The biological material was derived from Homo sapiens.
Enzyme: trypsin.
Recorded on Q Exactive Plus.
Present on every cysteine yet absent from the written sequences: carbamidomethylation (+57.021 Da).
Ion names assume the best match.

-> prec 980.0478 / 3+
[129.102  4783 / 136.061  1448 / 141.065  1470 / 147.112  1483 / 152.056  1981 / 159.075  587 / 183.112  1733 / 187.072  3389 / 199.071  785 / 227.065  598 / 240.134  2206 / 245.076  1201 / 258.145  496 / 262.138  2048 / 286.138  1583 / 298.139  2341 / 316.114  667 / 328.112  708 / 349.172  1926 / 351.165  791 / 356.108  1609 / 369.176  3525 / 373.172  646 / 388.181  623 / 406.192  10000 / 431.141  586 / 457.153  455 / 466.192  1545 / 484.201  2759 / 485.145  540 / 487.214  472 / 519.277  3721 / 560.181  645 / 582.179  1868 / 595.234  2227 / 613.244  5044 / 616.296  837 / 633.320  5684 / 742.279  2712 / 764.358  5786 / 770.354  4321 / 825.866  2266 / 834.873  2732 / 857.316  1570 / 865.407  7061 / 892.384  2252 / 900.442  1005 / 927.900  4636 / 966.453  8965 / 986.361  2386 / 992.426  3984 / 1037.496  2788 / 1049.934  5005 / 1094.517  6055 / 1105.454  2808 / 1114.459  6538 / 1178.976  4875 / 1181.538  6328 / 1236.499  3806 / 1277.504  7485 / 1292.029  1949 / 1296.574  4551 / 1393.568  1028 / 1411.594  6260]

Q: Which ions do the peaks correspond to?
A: y_1 147.11, y_2 262.14, y_3 349.17, y_4 406.19, y_5 519.28, y_6 633.32, y_7 764.36, y_8 865.41, y_9 966.45, y_10 1037.50, y_11 1094.52, y_12 1181.54, y_13 1296.57, y_14 1411.59, y_15²⁺ 770.35, y_16²⁺ 834.87, y_17²⁺ 892.38, y_18²⁺ 927.90, y_19²⁺ 992.43, y_20²⁺ 1049.93, y_21²⁺ 1114.46, y_22²⁺ 1178.98, y_23²⁺ 1236.50, b_2 187.07, b_3 286.14, b_5 582.18, y_1-H2O 129.10, y_4-H2O 388.18, y_6-NH3 616.30, y_14-H2O 1393.57, y_16-H2O²⁺ 825.87, y_21-H2O²⁺ 1105.45, b_4-H3PO4 369.18, b_5-H3PO4 484.20, b_6-H3PO4 613.24, b_7-H3PO4 742.28, b_8-H3PO4 857.32, b_9-H3PO4 986.36, a_2 159.08, a_3 258.15, int(DE-H2O) 227.07, int(DE) 245.08, int(DEA) 316.11, int(DEK) 373.17, int(DEAD) 431.14

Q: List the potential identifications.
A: ADVT(ph)DEEDEADEKDDSGATTMNIGSDK, probability 99%

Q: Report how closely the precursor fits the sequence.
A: That is an error of -0.5 ppm, since the calculated m/z is 980.0483.

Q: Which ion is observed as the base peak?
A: The ion at m/z 406.192 is y_4, corresponding to the last 4 residues (GSDK), charge 1+.